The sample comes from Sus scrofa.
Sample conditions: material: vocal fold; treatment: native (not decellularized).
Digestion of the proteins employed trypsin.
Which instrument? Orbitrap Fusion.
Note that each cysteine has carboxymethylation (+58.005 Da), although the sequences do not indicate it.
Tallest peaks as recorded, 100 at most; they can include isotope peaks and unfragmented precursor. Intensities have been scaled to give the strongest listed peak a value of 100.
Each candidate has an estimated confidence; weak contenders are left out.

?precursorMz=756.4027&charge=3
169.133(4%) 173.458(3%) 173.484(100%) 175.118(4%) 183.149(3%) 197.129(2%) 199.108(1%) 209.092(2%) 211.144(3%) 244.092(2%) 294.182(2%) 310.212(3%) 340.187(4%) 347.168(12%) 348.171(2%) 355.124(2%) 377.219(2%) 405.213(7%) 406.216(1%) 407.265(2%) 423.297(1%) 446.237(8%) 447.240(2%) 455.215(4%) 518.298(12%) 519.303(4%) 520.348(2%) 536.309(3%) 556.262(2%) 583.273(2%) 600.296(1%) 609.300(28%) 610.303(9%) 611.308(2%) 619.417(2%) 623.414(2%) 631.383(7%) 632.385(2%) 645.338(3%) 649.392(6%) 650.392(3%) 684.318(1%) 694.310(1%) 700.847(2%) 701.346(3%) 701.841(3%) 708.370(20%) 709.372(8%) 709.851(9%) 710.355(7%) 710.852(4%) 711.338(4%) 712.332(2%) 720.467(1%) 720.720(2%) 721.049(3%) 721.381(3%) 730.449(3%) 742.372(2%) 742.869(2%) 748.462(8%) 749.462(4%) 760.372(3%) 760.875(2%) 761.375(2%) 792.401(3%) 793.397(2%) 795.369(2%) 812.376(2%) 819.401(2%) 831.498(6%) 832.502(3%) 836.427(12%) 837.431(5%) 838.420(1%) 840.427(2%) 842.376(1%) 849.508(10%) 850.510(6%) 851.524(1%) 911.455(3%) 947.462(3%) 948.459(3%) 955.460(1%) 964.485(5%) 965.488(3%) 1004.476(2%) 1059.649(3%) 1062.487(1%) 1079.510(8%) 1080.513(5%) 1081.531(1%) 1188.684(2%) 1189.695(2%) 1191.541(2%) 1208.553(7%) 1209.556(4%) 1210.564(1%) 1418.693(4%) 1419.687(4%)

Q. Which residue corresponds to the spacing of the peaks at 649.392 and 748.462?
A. The step is 99.070; valine (V) has residue mass 99.068 and matches it.

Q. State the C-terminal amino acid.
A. Arginine, R.

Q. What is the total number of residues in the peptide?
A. Peptide length = 20 residues.

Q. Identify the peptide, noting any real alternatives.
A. EPPVLIVTPLEDQQVYVGDR
Probability correct: 0.99

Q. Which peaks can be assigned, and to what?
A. 169.133 -> internal PV-CO, 175.118 -> y1, 183.149 -> internal PL-CO, 197.129 -> internal PV, 199.108 -> a2, 209.092 -> b2-H2O, 211.144 -> internal PL, 244.092 -> internal DQ, 294.182 -> internal PPV, 310.212 -> internal PVL, 340.187 -> internal PLE, 347.168 -> y3, 348.171 -> y3 M+1, 405.213 -> b4-H2O, 406.216 -> b4-H2O M+1, 407.265 -> internal PPVL, 423.297 -> internal PVLI, 446.237 -> y4, 447.240 -> y4 M+1, 455.215 -> internal PLED, 518.298 -> b5-H2O, 519.303 -> b5-H2O M+1, 520.348 -> internal PPVLI, 536.309 -> b5, 583.273 -> internal PLEDQ, 609.300 -> y5, 610.303 -> y5 M+1, 611.308 -> y5 M+2, 619.417 -> internal PPVLIV, 623.414 -> internal PVLIVT, 631.383 -> b6-H2O, 632.385 -> b6-H2O M+1, 649.392 -> b6, 650.392 -> b6 M+1, 700.847 -> y12-H2O++, 708.370 -> y6, 709.372 -> y6 M+1, 709.851 -> y12++, 710.355 -> y12++ M+1, 710.852 -> y12++ M+2, 720.467 -> a7, 730.449 -> b7-H2O, 748.462 -> b7, 749.462 -> b7 M+1, 760.372 -> y13++, 760.875 -> y13++ M+1, 761.375 -> y13++ M+2, 819.401 -> y7-NH3, 831.498 -> b8-H2O, 832.502 -> b8-H2O M+1, 836.427 -> y7, 837.431 -> y7 M+1, 849.508 -> b8, 850.510 -> b8 M+1, 947.462 -> y8-NH3, 948.459 -> y8-NH3 M+1, 964.485 -> y8, 965.488 -> y8 M+1, 1059.649 -> b10, 1062.487 -> y9-NH3, 1079.510 -> y9, 1080.513 -> y9 M+1, 1188.684 -> b11, 1189.695 -> b11 M+1, 1191.541 -> y10-NH3, 1208.553 -> y10, 1209.556 -> y10 M+1, 1210.564 -> y10 M+2, 1418.693 -> y12, 1419.687 -> y12 M+1

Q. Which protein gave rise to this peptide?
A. Myosin-binding protein C, fast-type (MYBPC2, A0A5G2QJC1), residues 443 to 462; it is shared, with other genes numbering 10.

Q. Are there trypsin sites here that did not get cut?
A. Zero.

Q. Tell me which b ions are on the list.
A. b5, b6, b7, b8, b10 and b11.